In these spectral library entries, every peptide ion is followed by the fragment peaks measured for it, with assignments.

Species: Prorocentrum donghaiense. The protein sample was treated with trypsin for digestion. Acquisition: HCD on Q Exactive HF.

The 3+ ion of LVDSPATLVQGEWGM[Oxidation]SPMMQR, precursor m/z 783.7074
101.071 : 13 = imm. Q
104.053 : 19 = imm. M
110.071 : 20
120.081 : 35
129.102 : 25
130.065 : 28
136.076 : 51
147.113 : 19
159.076 : 12 = int GE-CO
159.091 : 100 = imm. W
175.119 : 33 = y1
185.165 : 84 = a2
187.071 : 41 = int GE
213.159 : 37 = b2
215.139 : 29 = int TL
228.134 : 16 = int VQ
243.133 : 13
252.133 : 14 = int PAT-H2O
258.108 : 39
270.145 : 16 = int PAT
303.178 : 19 = y2
315.128 : 11 = int QGE
383.227 : 13 = int PATL
434.217 : 12 = y3
567.274 : 12
662.311 : 46 = y5
666.342 : 12 = b7-H2O
678.301 : 12
684.354 : 15 = b7
749.342 : 42 = y6
797.440 : 16 = b8
889.399 : 37 = y8-CH4SO
953.397 : 36 = y8
954.389 : 16
961.541 : 17
1058.600 : 51
1075.481 : 19 = y9-CH4SO
1139.468 : 17 = y9
1145.622 : 22
1261.538 : 13 = y11-CH4SO
Chance of being right: 99%

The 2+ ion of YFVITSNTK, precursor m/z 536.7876
101.071 : 8
110.071 : 7
120.081 : 58 = imm. F
129.102 : 28 = y1-H2O
130.086 : 8 = y1-NH3
131.118 : 10
136.075 : 100 = imm. Y
143.118 : 17
147.113 : 15 = y1
157.133 : 16
167.055 : 10
169.097 : 7
169.133 : 19
171.112 : 23
175.119 : 21
185.128 : 10
185.165 : 13
197.128 : 16
219.149 : 10
226.118 : 7
235.144 : 21
242.150 : 14
263.139 : 12
283.143 : 72 = a2
299.061 : 33
311.138 : 31 = b2
362.203 : 7 = y3
415.036 : 8
449.234 : 12 = y4
515.331 : 7
550.282 : 23 = y5
663.366 : 23 = y6
701.371 : 8
740.440 : 17
762.435 : 25 = y7
798.421 : 13
811.475 : 15
889.394 : 8
901.503 : 7
960.435 : 9
Chance of being right: 99%

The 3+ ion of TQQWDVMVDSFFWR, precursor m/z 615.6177
101.071 : 9 = imm. Q
104.053 : 100 = imm. M
119.081 : 9
120.081 : 65 = imm. F
130.065 : 14
175.118 : 35 = y1
185.164 : 14
203.120 : 16
213.158 : 10
215.102 : 12 = int DV
230.113 : 13 = b2
304.385 : 28
334.527 : 7
344.169 : 8 = y2-NH3
358.169 : 15 = b3
361.196 : 12 = y2
430.168 : 15 = int QWD
460.819 : 7
508.264 : 40 = y3
655.331 : 18 = y4
659.273 : 15 = b5
742.365 : 77 = y5
758.345 : 17 = b6
857.397 : 85 = y6
956.458 : 26 = y7
1638.447 : 8
Chance of being right: 99%

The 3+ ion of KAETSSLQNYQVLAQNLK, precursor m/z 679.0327
101.071 : 36 = imm. Q
120.081 : 6
129.102 : 39 = y1-H2O
130.086 : 5 = y1-NH3
136.075 : 100 = imm. Y
147.101 : 5
147.113 : 13 = y1
185.164 : 43 = int VL-CO
200.102 : 5 = int AQ
200.139 : 14 = b2
213.159 : 15 = int VL
226.082 : 6
228.135 : 5 = int QV
243.108 : 13 = int QN
250.119 : 15
292.129 : 15 = int YQ
314.144 : 14 = int AQN
329.180 : 6 = b3
357.214 : 5 = y3-NH3
374.239 : 17 = y3
427.227 : 12 = int LAQN
485.275 : 7 = y4-NH3
502.297 : 14 = y4
573.336 : 46 = y5
586.283 : 6 = b6-H2O
604.289 : 17 = b6
686.418 : 61 = y6
717.379 : 24 = b7
785.485 : 49 = y7
845.434 : 25 = b8
859.461 : 16
896.524 : 7 = y8-NH3
913.544 : 19 = y8
914.534 : 5
959.478 : 30 = b9
1029.549 : 5
1076.600 : 5 = y9
1122.532 : 7 = b10
1144.597 : 16
1145.572 : 6
Chance of being right: 99%

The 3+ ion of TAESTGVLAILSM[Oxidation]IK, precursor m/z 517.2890
101.071 : 12
104.053 : 18 = imm. M
120.081 : 25
123.496 : 10
129.102 : 21 = y1-H2O
145.097 : 59 = a2
147.112 : 18 = y1
157.133 : 56 = int LA-CO
173.091 : 18 = b2
182.978 : 13
185.129 : 20 = int LA
199.182 : 12
260.197 : 24 = y2
268.280 : 12
277.655 : 10
298.214 : 12
304.391 : 23
348.157 : 21 = int LSM[Oxidation]
407.224 : 15 = y3
430.267 : 27 = y4-CH4SO
446.225 : 17
494.260 : 83 = y4
529.228 : 17 = b6-H2O
543.348 : 27 = y5-CH4SO
607.348 : 100 = y5
656.436 : 13 = y6-CH4SO
720.429 : 43 = y6
724.455 : 11
727.472 : 17 = y7-CH4SO
791.467 : 23 = y7
Chance of being right: 99%

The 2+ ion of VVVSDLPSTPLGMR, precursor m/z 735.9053
120.081 : 11
129.102 : 8
136.076 : 9
147.112 : 7
169.097 : 2 = int VS-H2O
171.132 : 2
171.149 : 55 = a2
175.119 : 13 = y1
185.164 : 6
187.107 : 4 = int VS
197.127 : 3
199.144 : 73 = b2
213.159 : 5
233.165 : 3
246.179 : 3
252.134 : 2
253.190 : 4
270.144 : 3
284.123 : 9 = int VSD-H2O
288.202 : 9
298.212 : 9 = b3
302.134 : 19 = int VSD
316.151 : 7 = int SDL
377.132 : 2
387.223 : 5
401.201 : 6 = int VVSD
415.217 : 13 = int VSDL
482.263 : 3 = b5-H2O
483.255 : 5
514.286 : 9
556.289 : 2 = y5-NH3
573.318 : 10 = y5
761.392 : 8 = y7
826.470 : 3
858.449 : 100 = y8
888.510 : 7
971.532 : 21 = y9
1086.557 : 8 = y10
1173.594 : 19 = y11
1272.660 : 13 = y12
Chance of being right: 99%